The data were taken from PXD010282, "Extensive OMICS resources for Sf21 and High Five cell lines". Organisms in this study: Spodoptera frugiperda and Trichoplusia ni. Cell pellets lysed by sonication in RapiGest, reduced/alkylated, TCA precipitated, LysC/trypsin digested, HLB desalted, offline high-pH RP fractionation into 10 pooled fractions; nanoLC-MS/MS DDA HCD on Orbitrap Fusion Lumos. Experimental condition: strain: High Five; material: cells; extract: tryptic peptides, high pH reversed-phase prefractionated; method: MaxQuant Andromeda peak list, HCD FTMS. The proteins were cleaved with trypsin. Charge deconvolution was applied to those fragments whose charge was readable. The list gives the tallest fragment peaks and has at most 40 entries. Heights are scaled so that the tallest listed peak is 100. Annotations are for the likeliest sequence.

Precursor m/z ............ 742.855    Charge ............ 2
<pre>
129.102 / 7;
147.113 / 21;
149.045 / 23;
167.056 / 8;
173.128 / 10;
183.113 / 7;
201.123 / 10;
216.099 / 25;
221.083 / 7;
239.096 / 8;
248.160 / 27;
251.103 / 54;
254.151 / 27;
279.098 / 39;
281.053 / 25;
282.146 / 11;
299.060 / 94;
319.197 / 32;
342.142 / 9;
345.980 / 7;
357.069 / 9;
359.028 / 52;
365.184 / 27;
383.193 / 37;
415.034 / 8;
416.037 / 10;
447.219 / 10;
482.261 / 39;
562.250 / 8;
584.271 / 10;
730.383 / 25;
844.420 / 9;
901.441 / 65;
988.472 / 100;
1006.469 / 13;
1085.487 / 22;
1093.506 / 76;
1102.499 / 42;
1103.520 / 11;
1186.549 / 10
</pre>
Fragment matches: [(147.113, "y1"), (248.160, "y2"), (319.197, "y3"), (482.261, "y4"), (730.383, "y6"), (844.420, "y7"), (901.441, "y8"), (988.472, "y9"), (282.146, "b3"), (383.193, "b4"), (584.271, "b6"), (129.102, "y1-H2O"), (1085.487, "y10-NH3"), (1186.549, "y11-NH3"), (365.184, "b4-H2O"), (254.151, "a3"), (173.128, "int. VT-CO"), (183.113, "int. VT-H2O"), (201.123, "int. VT"), (216.099, "int. TN")]
Hits:
#1 (pyro)-QAVTNSGNTFYATK	99%
Calculated mass: 1483.6943 Da | Backbone bonds with an ion: 10 of 13 | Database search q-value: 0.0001 | Residues whose order the peaks leave open: Q1-V3, T9-F10